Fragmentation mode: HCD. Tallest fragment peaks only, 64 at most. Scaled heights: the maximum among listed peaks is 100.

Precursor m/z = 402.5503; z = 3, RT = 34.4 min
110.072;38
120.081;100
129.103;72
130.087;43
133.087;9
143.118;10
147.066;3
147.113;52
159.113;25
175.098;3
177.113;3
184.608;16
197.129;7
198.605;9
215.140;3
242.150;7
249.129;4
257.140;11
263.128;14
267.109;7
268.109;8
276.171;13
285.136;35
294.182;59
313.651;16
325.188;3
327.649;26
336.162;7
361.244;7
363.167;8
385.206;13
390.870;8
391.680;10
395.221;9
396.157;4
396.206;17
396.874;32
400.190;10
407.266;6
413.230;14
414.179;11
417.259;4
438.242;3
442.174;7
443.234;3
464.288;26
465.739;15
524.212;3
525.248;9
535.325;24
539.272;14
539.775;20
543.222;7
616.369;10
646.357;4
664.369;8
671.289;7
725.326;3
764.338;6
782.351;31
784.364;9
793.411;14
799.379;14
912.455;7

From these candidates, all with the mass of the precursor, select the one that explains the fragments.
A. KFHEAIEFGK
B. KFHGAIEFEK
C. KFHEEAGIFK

KFHEEAGIFK (C).

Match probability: 99%
Fragment annotation: 120.081 imm F, 129.103 y1-18, 294.182 y2, 147.113 y1, 130.087 y1-17, 110.072 imm H, 285.136 internal FH, 396.874 prec-17^3+, 782.351 b7-17, 464.288 y4, 327.649 b5-17^2+, 535.325 y5, 396.206 b3-17, 465.739 y8^2+, 413.230 b3, 539.272 y9^2+, 793.411 y7, 799.379 b7, 263.128 b4-17^2+, 276.171 b2, 257.140 internal FH-28, 414.179 internal FHE, 400.190 b7^2+, 391.680 b7-17^2+, 395.221 b3-18, 198.605 b3-17^2+, 525.248 b4-17, 664.369 y6, 363.167 b6-17^2+, 267.109 internal HE, 242.150 internal AGI, 543.222 internal FHEE, 336.162 b5^2+, 912.455 b8, 407.266 y3, 646.357 y6-18, 725.326 b6-17